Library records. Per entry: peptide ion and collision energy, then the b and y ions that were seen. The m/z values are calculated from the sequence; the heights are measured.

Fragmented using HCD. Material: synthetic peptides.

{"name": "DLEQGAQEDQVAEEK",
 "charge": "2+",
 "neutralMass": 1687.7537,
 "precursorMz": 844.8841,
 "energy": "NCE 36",
 "mz": [147.1128, 229.1183, 276.1554, 358.1609, 405.1980, 476.2351, 543.2409, 575.3035, 614.2780, 703.3621, 818.3890, 947.4316, 1075.4902, 1146.5273, 1203.5488],
 "rel": [26, 100, 47, 28, 23, 90, 18, 39, 6, 26, 38, 39, 22, 14, 49],
 "ann": ["y1", "b2", "y2", "b3", "y3", "y4", "b5", "y5", "b6", "y6", "y7", "y8", "y9", "y10", "y11"]}

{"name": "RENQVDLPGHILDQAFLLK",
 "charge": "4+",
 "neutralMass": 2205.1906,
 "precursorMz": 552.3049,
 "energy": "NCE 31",
 "mz": [147.1128, 200.6006, 260.1969, 264.6299, 286.1510, 314.1641, 371.6776, 373.2809, 400.1939, 451.2626, 520.3494, 528.2525, 591.3865, 599.3531, 627.3209, 627.8639, 630.3282, 676.3903, 686.8702, 687.3690, 719.4450, 732.9323, 742.3478, 790.4457, 808.4130, 834.4720, 839.9800, 855.4319, 947.5560, 1060.6401, 1197.6990, 1254.7205, 1351.7732],
 "rel": [10, 2, 11, 14, 5, 4, 3, 6, 16, 4, 6, 100, 5, 15, 6, 6, 1, 93, 1, 2, 7, 17, 41, 36, 1, 8, 4, 3, 18, 9, 1, 3, 2],
 "ann": ["y1", "b3++", "y2", "b4++", "b2", "b5++", "b6++", "y3", "b3", "y12+++", "y4", "b4", "y5", "y10++", "b5", "y11++", "b11++", "y12++", "b12++", "b18+++", "y6", "y13++", "b6", "y14++", "b14++", "y7", "y15++", "b7", "y8", "y9", "y10", "y11", "y12"]}

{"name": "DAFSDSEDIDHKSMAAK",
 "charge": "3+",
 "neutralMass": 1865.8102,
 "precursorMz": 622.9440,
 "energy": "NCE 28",
 "mz": [147.1128, 187.0713, 218.1499, 289.1870, 334.1397, 386.7104, 421.1718, 500.7658, 507.2596, 558.2793, 622.8006, 635.3545, 666.3167, 723.8301, 767.3461, 772.4134, 840.8803, 887.4404, 1000.5244, 1115.5514],
 "rel": [2, 18, 2, 2, 7, 4, 2, 3, 3, 4, 4, 2, 20, 34, 100, 5, 53, 4, 2, 2],
 "ann": ["y1", "b2", "y2", "y3", "b3", "y7++", "b4", "y9++", "y5", "y10++", "y11++", "y6", "y12++", "y13++", "y14++", "y7", "y15++", "y8", "y9", "y10"]}

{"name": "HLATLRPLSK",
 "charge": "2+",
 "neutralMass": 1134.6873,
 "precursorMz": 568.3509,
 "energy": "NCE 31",
 "mz": [234.1448, 251.1503, 322.1874, 444.2816, 451.7822, 495.2982, 499.8215, 600.3828, 692.4202, 713.4669, 814.5145, 885.5516, 998.6357],
 "rel": [2, 61, 5, 5, 2, 5, 6, 3, 3, 5, 18, 100, 31],
 "ann": ["y2", "b2", "b3", "y4", "b8++", "b9++", "y9++", "y5", "b6", "y6", "y7", "y8", "y9"]}

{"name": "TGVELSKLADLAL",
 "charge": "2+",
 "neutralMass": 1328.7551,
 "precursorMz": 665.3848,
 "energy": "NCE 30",
 "mz": [132.1019, 159.0764, 203.1390, 258.1448, 316.2231, 387.1874, 431.2500, 450.2635, 500.2715, 507.7769, 564.3190, 587.3035, 599.8375, 715.3985, 743.4662, 828.4825, 830.4982, 899.5197, 943.5823, 1014.5466, 1072.6249, 1127.6306, 1198.6677],
 "rel": [65, 37, 76, 55, 5, 46, 2, 4, 24, 60, 20, 11, 7, 9, 10, 20, 35, 27, 22, 100, 34, 32, 13],
 "ann": ["y1", "b2", "y2", "b3", "y3", "b4", "y4", "b9++", "b5", "b10++", "b11++", "b6", "b12++", "b7", "y7", "b8", "y8", "b9", "y9", "b10", "y10", "b11", "b12"]}

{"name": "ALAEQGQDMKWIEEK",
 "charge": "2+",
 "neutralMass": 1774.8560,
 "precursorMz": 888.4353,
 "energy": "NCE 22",
 "mz": [147.1128, 185.1284, 256.1656, 276.1554, 385.2082, 405.1980, 513.2667, 518.2820, 696.3348, 704.3614, 760.8561, 796.3747, 813.3737, 815.3825, 944.4142, 963.4968, 1078.5238, 1258.5885, 1263.6038, 1371.6726, 1391.6624],
 "rel": [21, 24, 13, 70, 21, 69, 14, 53, 54, 74, 89, 100, 57, 59, 35, 61, 24, 18, 64, 39, 16],
 "ann": ["y1", "b2", "b3", "y2", "b4", "y3", "b5", "y4", "y11++", "y5", "y12++", "y13++", "b8", "b14++", "b9", "y7", "y8", "b11", "y10", "b12", "y11"]}

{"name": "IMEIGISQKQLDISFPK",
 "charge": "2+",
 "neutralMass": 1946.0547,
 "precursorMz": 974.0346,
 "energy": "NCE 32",
 "mz": [147.1128, 244.1656, 245.1318, 374.1744, 391.2340, 478.2660, 487.2585, 544.2800, 591.3501, 645.8563, 657.3640, 678.8632, 706.3770, 730.9090, 787.4510, 819.4611, 851.9724, 852.4554, 872.4546, 917.4926, 947.5197, 1075.6146, 1128.6082, 1203.6732, 1241.6923, 1290.7052, 1356.7191, 1403.7893, 1460.8108, 1556.8352, 1573.8948, 1702.9374, 1703.9037],
 "rel": [15, 100, 38, 55, 15, 18, 5, 22, 18, 5, 5, 2, 10, 15, 15, 8, 10, 10, 2, 8, 12, 12, 5, 5, 5, 32, 10, 8, 22, 2, 5, 2, 8],
 "ann": ["y1", "y2", "b2", "b3", "y3", "y4", "b4", "b5", "y5", "y11++", "b6", "b12++", "y6", "y13++", "y14++", "y7", "y15++", "b15++", "b8", "y16++", "y8", "y9", "b10", "y10", "b11", "y11", "b12", "y12", "y13", "b14", "y14", "y15", "b15"]}